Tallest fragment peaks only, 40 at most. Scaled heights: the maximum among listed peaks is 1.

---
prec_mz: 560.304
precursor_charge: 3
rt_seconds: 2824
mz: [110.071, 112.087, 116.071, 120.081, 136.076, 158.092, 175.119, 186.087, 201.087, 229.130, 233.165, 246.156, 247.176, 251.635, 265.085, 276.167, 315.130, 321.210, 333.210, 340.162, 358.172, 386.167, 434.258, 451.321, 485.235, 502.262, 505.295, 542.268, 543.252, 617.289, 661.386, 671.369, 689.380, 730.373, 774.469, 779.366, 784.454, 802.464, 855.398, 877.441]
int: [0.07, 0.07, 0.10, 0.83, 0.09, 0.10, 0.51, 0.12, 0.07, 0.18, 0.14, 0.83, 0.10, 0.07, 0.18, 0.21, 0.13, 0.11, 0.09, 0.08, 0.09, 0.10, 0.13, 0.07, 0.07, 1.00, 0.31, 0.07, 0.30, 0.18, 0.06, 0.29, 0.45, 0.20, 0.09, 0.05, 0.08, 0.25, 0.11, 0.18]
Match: (tmtpro)-EAPSIFLDPETR - 0.99
Elemental formula: C69[13C]7H120N16[15N]2O24
Explained intensity: 62%
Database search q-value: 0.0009
Protein: Propionyl-CoA carboxylase alpha chain, mitochondrial (Pcca, Q91ZA3)
Residues: 298-309
Organism: Mus musculus
Specificity: one end was not made by the enzyme
Marked peaks: y4 at 502.26, F immonium at 120.08, y1 at 175.12, b4 at 689.38, b2 at 505.30, b4-H2O at 671.37, b5 at 802.46, y2 at 276.17, y6 at 730.37, y7 at 877.44, y5 at 617.29, b1 at 434.26, y1-NH3 at 158.09, a5 at 774.47, b5-H2O at 784.45, y4-NH3 at 485.24, y4++ at 251.64, R-NH3 immonium at 112.09, a4 at 661.39

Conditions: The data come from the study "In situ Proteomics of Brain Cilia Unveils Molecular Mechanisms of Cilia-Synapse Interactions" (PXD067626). Taxonomy: Mus musculus. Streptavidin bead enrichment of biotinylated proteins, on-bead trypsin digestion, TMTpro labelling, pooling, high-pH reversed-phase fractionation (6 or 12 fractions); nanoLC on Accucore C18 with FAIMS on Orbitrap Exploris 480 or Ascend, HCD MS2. Sample details: extract: streptavidin-enriched biotinylated proteins; fraction: fraction 3. Digestion was done with trypsin. Fragmentation mode: HCD.